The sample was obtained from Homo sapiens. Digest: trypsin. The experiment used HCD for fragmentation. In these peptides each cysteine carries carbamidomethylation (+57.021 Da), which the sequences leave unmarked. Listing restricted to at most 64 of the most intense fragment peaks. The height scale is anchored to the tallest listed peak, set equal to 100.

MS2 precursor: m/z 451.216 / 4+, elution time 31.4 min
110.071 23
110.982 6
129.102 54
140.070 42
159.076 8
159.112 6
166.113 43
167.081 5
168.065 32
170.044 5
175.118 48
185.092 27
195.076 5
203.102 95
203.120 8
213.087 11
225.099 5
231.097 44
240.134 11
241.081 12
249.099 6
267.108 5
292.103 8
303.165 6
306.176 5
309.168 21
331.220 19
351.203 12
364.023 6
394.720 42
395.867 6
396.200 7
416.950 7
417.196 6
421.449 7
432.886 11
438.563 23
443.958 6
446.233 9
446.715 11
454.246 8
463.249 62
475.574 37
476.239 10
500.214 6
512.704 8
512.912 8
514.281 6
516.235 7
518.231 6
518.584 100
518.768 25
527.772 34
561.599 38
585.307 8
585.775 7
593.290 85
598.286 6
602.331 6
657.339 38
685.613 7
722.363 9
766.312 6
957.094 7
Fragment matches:
203.102,a2
593.290,y10++
463.249,y8++
175.118,y1
231.097,b2
166.113,y2++
394.720,y7++
657.339,y11++
527.772,y9++
518.768,y9-H2O++
110.071,imm. H
438.563,y11+++
309.168,y8+++
331.220,y2
351.203,y6++
213.087,b2-H2O
446.715,prec-H2O++++
454.246,y8-H2O++
585.307,y5-NH3
396.200,y10+++ isotope
602.331,y5
395.867,y10+++
249.099,internal-EH-H2O
225.099,internal-HS
267.108,internal-EH
Plausible peptides:
- TEEEKMEHSVAAERR (almost certain, 99%)
PTMs: none
Bond coverage: 10 of 14
Protein match: Acyl-coenzyme A thioesterase 11 (ACOT11, Q8WXI4)
Protein positions: 167-181
Taxon: Homo sapiens
Precursor neutral mass: 1800.835 Da
Order taken from the database: T1-E2, A11-E13